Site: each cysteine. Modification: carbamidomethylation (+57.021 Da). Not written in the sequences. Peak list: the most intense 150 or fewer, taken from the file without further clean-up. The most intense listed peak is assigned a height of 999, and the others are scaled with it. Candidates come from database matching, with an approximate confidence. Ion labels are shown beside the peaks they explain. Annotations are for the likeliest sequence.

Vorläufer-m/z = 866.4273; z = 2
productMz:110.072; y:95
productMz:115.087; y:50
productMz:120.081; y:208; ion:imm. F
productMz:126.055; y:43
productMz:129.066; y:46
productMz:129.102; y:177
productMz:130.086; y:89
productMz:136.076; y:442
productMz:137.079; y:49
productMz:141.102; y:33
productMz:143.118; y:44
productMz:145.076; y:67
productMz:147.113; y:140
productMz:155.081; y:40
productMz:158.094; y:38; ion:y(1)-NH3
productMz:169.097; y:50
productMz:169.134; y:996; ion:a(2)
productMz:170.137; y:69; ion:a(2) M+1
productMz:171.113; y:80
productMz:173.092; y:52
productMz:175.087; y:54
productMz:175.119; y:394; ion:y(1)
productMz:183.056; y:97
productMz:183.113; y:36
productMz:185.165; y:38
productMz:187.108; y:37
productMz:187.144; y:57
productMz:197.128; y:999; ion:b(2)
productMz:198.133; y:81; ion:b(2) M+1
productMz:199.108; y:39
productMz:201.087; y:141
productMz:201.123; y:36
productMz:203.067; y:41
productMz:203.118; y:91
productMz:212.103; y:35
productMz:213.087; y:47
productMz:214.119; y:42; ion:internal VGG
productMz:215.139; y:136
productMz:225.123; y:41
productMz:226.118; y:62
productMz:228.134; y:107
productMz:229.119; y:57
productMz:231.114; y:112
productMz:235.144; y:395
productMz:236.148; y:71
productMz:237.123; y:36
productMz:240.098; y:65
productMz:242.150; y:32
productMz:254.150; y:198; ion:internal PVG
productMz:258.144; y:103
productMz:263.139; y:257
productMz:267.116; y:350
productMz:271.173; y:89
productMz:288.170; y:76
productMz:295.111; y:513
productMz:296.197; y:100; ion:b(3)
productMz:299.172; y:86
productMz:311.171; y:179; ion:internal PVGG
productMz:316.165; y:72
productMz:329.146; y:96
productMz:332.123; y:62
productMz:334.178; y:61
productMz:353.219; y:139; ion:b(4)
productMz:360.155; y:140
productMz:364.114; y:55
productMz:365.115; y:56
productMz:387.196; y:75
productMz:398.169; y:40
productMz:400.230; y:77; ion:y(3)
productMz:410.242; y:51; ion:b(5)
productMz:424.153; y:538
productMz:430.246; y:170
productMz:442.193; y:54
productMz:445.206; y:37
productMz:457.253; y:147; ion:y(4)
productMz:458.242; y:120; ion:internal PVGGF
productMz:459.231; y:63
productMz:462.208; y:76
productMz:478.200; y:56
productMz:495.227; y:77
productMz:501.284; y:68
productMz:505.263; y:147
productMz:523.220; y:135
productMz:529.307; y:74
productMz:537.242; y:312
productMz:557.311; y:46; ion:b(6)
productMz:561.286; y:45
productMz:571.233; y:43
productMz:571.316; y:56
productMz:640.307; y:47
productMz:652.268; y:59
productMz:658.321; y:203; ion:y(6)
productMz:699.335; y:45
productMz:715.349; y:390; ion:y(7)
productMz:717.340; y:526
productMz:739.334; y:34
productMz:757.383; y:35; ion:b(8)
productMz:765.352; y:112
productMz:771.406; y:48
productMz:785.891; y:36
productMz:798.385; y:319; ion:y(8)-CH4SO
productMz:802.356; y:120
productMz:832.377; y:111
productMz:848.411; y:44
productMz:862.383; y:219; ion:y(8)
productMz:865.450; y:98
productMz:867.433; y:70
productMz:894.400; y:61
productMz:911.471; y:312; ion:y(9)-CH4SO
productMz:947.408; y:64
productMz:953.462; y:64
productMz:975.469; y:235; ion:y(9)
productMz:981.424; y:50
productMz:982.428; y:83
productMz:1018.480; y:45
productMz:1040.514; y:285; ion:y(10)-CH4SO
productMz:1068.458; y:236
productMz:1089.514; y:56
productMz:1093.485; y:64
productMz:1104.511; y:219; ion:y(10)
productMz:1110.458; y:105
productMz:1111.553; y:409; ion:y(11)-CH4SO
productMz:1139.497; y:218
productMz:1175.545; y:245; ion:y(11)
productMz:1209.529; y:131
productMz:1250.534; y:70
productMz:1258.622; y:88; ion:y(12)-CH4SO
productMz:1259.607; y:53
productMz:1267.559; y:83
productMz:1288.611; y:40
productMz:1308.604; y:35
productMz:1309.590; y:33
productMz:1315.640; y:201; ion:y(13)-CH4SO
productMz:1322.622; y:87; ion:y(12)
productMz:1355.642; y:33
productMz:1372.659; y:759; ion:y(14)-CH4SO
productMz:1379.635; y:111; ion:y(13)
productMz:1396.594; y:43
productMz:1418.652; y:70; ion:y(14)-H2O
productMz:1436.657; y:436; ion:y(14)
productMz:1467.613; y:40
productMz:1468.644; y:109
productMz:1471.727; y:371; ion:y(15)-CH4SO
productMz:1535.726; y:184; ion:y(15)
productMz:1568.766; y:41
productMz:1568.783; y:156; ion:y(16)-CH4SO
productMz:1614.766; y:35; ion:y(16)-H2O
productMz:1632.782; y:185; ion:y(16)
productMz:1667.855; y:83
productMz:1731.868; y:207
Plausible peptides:
1. VPVGGFAELM(ox)GSNGPQR, probability 99%
Chemical formula: C74H118N22O24S
Cleavages seen: 14 of 16
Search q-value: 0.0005
Stretches of unproven order: S12-N13, P15-Q16

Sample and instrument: Organisms in this study: Spodoptera frugiperda and Trichoplusia ni. Conditions of this sample: strain: Sf21; material: cells; extract: tryptic peptides, high pH reversed-phase prefractionated; method: MaxQuant Andromeda peak list, HCD FTMS. Proteolysis: trypsin. Note that fragments of known charge are reported as if singly charged.